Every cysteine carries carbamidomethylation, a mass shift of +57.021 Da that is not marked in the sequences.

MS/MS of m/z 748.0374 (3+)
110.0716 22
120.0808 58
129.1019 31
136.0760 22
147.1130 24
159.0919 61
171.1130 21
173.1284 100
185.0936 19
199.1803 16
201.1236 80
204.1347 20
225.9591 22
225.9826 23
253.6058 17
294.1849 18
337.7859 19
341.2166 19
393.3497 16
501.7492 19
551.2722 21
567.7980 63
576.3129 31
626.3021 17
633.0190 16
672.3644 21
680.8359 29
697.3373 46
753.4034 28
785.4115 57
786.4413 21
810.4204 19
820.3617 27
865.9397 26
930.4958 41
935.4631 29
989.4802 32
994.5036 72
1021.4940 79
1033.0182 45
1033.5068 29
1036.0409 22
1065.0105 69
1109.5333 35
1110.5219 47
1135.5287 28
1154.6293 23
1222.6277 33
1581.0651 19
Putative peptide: LSGDWNPLHIDPSIAAM(+15.99)GGFK, almost certain
Molecular formula: C101H152N26O30S
Mass error: +0.7 ppm
Intensity explained: 58%
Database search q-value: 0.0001
Organism: Scophthalmus maximus
Ion assignments: 147.1130 = y1, 294.1849 = y2, 626.3021 = y6, 697.3373 = y7, 810.4204 = y8, 994.5036 = y10, 1109.5333 = y11, 1222.6277 = y12, 785.4115 = y15^2+, 935.4631 = y17^2+, 1021.4940 = y19^2+, 1065.0105 = y20^2+, 201.1236 = b2, 129.1019 = y1-H2O, 1033.0182 = y20-CH4SO^2+, 501.7492 = b9-H2O^2+, 173.1284 = a2, 185.0936 = internal PS, 576.3129 = internal PLHID, 110.0716 = imm. H, 120.0808 = imm. F, 159.0919 = imm. W

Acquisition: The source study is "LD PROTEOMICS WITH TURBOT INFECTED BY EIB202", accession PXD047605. Sample organism: Scophthalmus maximus. Experimental condition: material: liver lipid droplets; time: 48 hours post-injection; treatment: PBS injection (control). Proteolysis: trypsin. For these measurements the instrument was Q Exactive HF and fragmentation was done by HCD.